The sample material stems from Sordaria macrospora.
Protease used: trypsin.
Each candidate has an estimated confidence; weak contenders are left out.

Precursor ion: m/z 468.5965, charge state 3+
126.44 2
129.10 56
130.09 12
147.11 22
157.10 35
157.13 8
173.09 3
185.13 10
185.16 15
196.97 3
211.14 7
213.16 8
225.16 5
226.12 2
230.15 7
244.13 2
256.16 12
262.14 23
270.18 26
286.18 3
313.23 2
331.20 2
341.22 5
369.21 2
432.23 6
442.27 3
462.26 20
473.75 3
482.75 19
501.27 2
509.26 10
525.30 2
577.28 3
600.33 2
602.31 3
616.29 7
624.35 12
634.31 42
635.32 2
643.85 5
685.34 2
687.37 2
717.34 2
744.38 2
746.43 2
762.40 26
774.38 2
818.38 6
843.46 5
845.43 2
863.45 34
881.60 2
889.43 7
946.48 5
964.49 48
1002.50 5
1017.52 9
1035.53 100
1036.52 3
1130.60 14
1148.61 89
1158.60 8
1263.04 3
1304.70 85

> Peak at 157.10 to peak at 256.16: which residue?
The residue mass of valine (V) is 99.07, which matches the gap of 99.06.

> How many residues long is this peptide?
It has 14 residues.

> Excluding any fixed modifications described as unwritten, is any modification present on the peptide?
The answer is no.

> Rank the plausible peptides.
VGVLATTKGDSLDK (confidence 0.99)

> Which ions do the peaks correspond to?
129.10 [a2+]; 130.09 [y1-NH3+]; 147.11 [y1+]; 157.10 [b2+]; 157.13 [internal LA-CO]; 173.09 [internal AT]; 185.13 [internal LA]; 185.16 [internal VL-CO]; 213.16 [internal VL]; 230.15 [internal TK]; 244.13 [y2-H2O+]; 256.16 [b3+]; 262.14 [y2+]; 270.18 [internal GVL]; 286.18 [internal LAT]; 331.20 [internal TTK]; 341.22 [internal GVLA]; 432.23 [y8++]; 462.26 [y4+]; 473.75 [y9-H2O++]; 482.75 [y9++]; 509.26 [y10-H2O++]; 577.28 [y5+]; 616.29 [y6-H2O+]; 624.35 [y12++]; 634.31 [y6+]; 643.85 [y13-H2O++]; 762.40 [y7+]; 845.43 [y8-H2O+]; 863.45 [y8+]; 946.48 [y9-H2O+]; 964.49 [y9+]; 1017.52 [y10-H2O+]; 1035.53 [y10+]; 1130.60 [y11-H2O+]; 1148.61 [y11+]; 1304.70 [y13+]

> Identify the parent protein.
Catalase (SMACR_06468, A0A8S8ZN54), residues 571 to 584.

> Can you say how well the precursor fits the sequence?
+0.6 ppm, based on a calculated m/z of 468.5962.